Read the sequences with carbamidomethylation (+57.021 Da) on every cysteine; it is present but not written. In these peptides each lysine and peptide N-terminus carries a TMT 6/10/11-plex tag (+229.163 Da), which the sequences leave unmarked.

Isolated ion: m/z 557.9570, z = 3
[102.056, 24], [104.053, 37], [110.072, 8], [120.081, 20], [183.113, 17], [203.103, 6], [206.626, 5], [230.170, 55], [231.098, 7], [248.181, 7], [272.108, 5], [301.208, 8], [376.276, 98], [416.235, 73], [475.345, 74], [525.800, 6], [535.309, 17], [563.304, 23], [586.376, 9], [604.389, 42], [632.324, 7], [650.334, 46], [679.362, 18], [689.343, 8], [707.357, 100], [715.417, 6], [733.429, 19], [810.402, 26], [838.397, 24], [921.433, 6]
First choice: ADFSGMTEEVK
Confidence: 99%
Could also be: none found
Formula: C67[13C]8H120N14[15N]2O24S | Theoretical neutral mass: 1670.8591 Da | Precursor error: -5.9 ppm | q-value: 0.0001 | Order not shown by the fragments: none
Marked peaks:
- immonium E, 102.056
- immonium M, 104.053
- immonium F, 120.081
- TE-CO internal, 203.103
- cleaved tag, 230.170
- TE internal, 231.098
- b1, 301.208
- y1, 376.276
- b2, 416.235
- y2, 475.345
- a3, 535.309
- b3, 563.304
- y3-H2O, 586.376
- y3, 604.389
- b4-H2O, 632.324
- b4, 650.334
- a5, 679.362
- b5-H2O, 689.343
- b5, 707.357
- y4-H2O, 715.417
- y4, 733.429
- a6, 810.402
- b6, 838.397
- b7-H2O, 921.433

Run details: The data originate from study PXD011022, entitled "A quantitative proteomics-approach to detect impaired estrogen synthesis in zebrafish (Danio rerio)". Source species: Danio rerio. The sample: material: liver; time: 21 days exposure. Protein cleavage by trypsin. The experiment used Q Exactive as its mass spectrometer.